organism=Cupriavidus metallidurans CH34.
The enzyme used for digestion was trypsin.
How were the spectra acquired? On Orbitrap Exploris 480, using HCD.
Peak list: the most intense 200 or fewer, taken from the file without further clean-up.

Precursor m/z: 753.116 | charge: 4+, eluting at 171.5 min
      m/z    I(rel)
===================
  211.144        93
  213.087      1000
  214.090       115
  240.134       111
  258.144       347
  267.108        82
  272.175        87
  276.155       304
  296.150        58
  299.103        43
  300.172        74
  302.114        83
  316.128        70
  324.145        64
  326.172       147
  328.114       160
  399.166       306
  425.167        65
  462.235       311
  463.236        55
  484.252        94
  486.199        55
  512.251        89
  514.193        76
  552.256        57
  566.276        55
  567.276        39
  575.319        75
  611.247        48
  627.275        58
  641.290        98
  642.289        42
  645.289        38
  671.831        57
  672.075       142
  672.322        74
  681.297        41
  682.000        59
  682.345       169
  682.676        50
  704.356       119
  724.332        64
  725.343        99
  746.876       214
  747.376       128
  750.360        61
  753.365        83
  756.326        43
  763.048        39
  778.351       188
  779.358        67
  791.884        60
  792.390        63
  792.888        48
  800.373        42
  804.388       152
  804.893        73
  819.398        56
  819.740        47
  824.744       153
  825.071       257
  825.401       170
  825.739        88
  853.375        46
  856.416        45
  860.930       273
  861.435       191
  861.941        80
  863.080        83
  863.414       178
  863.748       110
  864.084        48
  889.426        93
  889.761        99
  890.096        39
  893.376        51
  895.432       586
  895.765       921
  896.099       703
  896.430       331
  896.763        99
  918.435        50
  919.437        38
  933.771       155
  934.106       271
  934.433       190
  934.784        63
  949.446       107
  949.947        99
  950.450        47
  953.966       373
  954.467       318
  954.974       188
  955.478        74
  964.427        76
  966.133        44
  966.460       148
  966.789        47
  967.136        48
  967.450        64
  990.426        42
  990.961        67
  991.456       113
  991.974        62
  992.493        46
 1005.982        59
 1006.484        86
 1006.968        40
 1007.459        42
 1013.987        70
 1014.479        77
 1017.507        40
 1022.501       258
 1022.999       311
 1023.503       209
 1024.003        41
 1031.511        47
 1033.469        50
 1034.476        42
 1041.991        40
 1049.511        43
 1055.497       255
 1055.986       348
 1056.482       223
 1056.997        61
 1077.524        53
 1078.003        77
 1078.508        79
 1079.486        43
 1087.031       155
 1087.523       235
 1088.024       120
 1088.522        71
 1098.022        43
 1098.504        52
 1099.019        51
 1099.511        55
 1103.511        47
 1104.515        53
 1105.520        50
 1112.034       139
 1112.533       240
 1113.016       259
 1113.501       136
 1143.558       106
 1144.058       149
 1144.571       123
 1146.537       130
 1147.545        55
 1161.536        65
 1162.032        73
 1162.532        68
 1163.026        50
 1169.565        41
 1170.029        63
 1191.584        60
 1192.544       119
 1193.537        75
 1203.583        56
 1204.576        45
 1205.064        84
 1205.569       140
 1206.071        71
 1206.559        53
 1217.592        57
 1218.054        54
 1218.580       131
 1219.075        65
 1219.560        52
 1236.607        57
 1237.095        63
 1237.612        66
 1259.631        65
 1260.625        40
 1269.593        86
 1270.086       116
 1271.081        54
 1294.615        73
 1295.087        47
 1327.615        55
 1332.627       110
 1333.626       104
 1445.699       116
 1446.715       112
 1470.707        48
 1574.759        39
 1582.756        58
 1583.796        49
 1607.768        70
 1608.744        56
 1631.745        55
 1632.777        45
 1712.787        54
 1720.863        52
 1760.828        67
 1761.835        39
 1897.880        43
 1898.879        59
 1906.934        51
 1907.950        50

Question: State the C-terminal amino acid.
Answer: K = lysine.

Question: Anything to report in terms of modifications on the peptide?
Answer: No.

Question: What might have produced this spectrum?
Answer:
  LPDPDWLEHWLDEQIRFDEIWEK: confident, 99%

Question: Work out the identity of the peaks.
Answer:
mz,ion
211.144,b2
213.087,int PD
214.090,int PD M+1
258.144,y2-18
267.108,int EH
272.175,int WL-28
276.155,y2
296.150,int HW-28
300.172,int WL
302.114,int DW
316.128,int WE
324.145,int HW
326.172,b3
328.114,int DPD
399.166,int PDW
425.167,int PDPD
462.235,y3
463.236,y3 M+1
512.251,int PDWL
514.193,int DPDW
552.256,b9^2
566.276,int WLEH
567.276,int WLEH M+1
575.319,y4
611.247,int PDPDW
641.290,int PDWLE
642.289,int PDWLE M+1
645.289,b10^2
682.000,b16^3
682.345,y10^2
704.356,y5
724.332,b6
746.876,y11^2
747.376,y11^2 M+1
750.360,b12-18^2
778.351,int PDWLEH
779.358,int PDWLEH M+1
804.388,y12^2
804.893,y12^2 M+1
819.398,y6
824.744,y18^3
825.071,y18^3 M+1
825.401,y18^3 M+2
825.739,y18^3 M+3
860.930,y13^2
861.435,y13^2 M+1
861.941,y13^2 M+2
863.080,y19^3
863.414,y19^3 M+1
863.748,y19^3 M+2
864.084,y19^3 M+3
895.432,y20^3
895.765,y20^3 M+1
896.099,y20^3 M+2
896.430,y20^3 M+3
933.771,y21^3
934.106,y21^3 M+1
934.433,y21^3 M+2
949.446,y7-17
950.450,y7-17 M+1
953.966,y14^2
954.467,y14^2 M+1
954.974,y14^2 M+2
955.478,y14^2 M+3
966.133,y22^3
966.460,b8
1013.987,b16-17^2
1022.501,b16^2
1022.999,b16^2 M+1
1023.503,b16^2 M+2
1024.003,b16^2 M+3
1078.003,y16-18^2
1078.508,y16-18^2 M+1
1087.031,y16^2
1087.523,b17-17^2
1088.024,b17-17^2 M+1
1088.522,b17-17^2 M+2
1103.511,b9
1104.515,b9 M+1
1105.520,b9 M+2
1143.558,y17^2
1144.058,y17^2 M+1
1218.054,b19^2
1236.607,y18^2
1607.768,y12
1720.863,y13
1906.934,y14
1907.950,y14 M+1

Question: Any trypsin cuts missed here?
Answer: 1 missed, following R16.

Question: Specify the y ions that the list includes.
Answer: y2, y3, y4, y5, y6, y10, y11, y12, y13, y14, y16, y17, y18, y19, y20, y21 and y22.